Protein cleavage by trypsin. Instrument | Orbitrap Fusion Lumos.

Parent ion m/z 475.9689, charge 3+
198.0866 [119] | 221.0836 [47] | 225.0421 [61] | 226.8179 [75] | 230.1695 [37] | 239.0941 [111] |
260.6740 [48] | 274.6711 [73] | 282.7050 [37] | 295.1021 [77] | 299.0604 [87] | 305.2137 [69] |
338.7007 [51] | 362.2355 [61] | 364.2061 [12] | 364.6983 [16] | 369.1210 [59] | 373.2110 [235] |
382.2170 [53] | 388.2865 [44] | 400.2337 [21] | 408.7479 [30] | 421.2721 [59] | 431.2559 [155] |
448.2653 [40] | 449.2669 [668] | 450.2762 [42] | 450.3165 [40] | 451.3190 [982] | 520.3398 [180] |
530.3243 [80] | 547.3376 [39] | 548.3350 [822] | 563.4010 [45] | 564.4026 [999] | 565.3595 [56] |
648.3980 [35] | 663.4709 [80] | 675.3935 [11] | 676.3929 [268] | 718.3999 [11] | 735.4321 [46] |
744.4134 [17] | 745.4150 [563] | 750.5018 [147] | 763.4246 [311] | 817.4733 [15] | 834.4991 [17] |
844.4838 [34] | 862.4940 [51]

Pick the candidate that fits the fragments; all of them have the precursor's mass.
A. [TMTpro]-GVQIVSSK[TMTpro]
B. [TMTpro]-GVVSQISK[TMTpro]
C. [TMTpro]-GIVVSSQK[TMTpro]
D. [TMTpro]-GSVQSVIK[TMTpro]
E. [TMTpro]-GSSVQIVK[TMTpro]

Answer: D

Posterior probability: 99%
Fragment assignments:
451.32,y1
564.40,y2
282.71,y2²⁺
663.47,y3
750.50,y4
362.24,b1
449.27,b2
548.34,b3
676.39,b4
763.42,b5
862.49,b6
431.26,b2-H2O
530.32,b3-H2O
745.42,b5-H2O
844.48,b6-H2O
421.27,a2
520.34,a3
648.40,a4
735.43,a5
834.50,a6
305.21,tag ion